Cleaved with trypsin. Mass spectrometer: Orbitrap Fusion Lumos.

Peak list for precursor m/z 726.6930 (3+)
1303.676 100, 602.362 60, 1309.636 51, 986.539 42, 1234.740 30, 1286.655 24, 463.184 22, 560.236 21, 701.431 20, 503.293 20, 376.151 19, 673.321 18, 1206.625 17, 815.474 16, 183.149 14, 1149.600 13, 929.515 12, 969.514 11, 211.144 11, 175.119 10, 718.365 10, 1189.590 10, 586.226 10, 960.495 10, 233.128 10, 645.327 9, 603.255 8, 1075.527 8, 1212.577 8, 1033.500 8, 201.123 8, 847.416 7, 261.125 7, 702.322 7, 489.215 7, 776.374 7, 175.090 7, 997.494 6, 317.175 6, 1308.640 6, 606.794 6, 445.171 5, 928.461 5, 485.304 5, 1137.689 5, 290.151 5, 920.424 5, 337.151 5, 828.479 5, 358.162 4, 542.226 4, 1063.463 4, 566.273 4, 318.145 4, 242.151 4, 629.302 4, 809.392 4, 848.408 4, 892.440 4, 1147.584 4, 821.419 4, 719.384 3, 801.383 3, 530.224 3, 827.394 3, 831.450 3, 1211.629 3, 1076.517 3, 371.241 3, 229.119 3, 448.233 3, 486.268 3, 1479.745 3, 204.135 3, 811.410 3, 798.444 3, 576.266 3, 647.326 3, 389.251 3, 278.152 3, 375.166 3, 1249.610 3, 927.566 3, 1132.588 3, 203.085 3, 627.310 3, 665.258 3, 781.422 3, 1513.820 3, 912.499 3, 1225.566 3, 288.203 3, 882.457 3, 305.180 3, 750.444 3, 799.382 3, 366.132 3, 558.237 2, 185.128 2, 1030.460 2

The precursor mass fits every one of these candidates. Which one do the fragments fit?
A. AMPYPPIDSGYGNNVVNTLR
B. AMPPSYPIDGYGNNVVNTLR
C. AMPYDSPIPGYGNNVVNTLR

Answer: C, AMPYDSPIPGYGNNVVNTLR.

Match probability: 99%
Peak assignments: 175.09 = a2, 175.12 = y1, 183.15 = int(PI-CO), 203.09 = b2, 211.14 = int(PI), 233.13 = int(PY-CO), 261.13 = int(PY), 288.20 = y2, 318.15 = int(PGY), 366.13 = int(YDS), 371.24 = y3-H2O, 375.17 = int(PGYG), 376.15 = int(PYD), 389.25 = y3, 463.18 = int(PYDS), 486.27 = y4-NH3, 503.29 = y4, 560.24 = int(PYDSP), 602.36 = y5, 603.26 = int(PGYGNN), 665.26 = b6, 673.32 = int(PYDSPI), 701.43 = y6, 798.44 = y7-NH3, 815.47 = y7, 929.52 = y8, 969.51 = y9-NH3, 986.54 = y9, 1149.60 = y10, 1189.59 = y11-NH3, 1206.63 = y11, 1286.66 = y12-NH3, 1303.68 = y12, 1513.82 = y14